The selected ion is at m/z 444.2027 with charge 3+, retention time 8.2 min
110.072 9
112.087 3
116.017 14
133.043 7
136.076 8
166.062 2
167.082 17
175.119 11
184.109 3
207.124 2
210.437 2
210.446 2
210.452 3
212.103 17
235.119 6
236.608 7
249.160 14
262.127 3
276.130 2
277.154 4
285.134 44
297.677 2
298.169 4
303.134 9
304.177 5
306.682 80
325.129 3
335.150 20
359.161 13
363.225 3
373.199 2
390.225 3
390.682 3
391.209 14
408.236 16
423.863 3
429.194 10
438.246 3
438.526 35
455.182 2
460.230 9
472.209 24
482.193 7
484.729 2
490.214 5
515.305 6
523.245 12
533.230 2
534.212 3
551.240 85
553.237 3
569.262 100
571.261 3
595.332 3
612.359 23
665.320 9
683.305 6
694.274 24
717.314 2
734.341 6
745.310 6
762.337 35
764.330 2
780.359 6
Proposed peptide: RFSC(+57.02)PNPHC(+57.02)R
Est. probability: 0.99
Not ruled out: n/a
PTMs: carbamidomethylation on C4 and carbamidomethylation on C9
Precursor mass error: +3.3 ppm
Backbone bonds with an ion: 8 of 9
Source protein: E3 ubiquitin-protein ligase RNF216 (RNF216, Q9NWF9)
Taxon: Homo sapiens
Observed mass: 1329.586 Da
Order taken from the database: R1-F2
Peak annotations: 110.072 is imm(H) | 112.087 is imm(R-NH3) | 133.043 is imm(C(cam)) | 175.119 is y1+ | 184.109 is internal PN-CO | 207.124 is internal PH-CO | 212.103 is internal PN | 235.119 is internal PH | 236.608 is y3++ | 285.134 is y4++ | 304.177 is b2+ | 335.150 is y2+ | 373.199 is b3-H2O+ | 390.682 is y6++ | 391.209 is b3+ | 438.526 is p-NH3+++ | 455.182 is y3-NH3+ | 472.209 is y3+ | 490.214 is b8-NH3++ | 523.245 is a4+ | 533.230 is b4-H2O+ | 534.212 is b4-NH3+ | 551.240 is b4+ | 569.262 is y4+ | 683.305 is y5+ | 734.341 is a6+ | 745.310 is b6-NH3+ | 762.337 is b6+ | 780.359 is y6+

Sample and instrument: organism=Homo sapiens. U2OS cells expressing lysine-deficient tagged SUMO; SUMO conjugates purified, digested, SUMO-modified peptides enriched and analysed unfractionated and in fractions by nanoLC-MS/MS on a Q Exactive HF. Conditions of this sample: strain: U2OS; material: cells; method: Q Exactive HF; fraction: F6. The peptides come from proteins digested with trypsin. Fragmentation: HCD.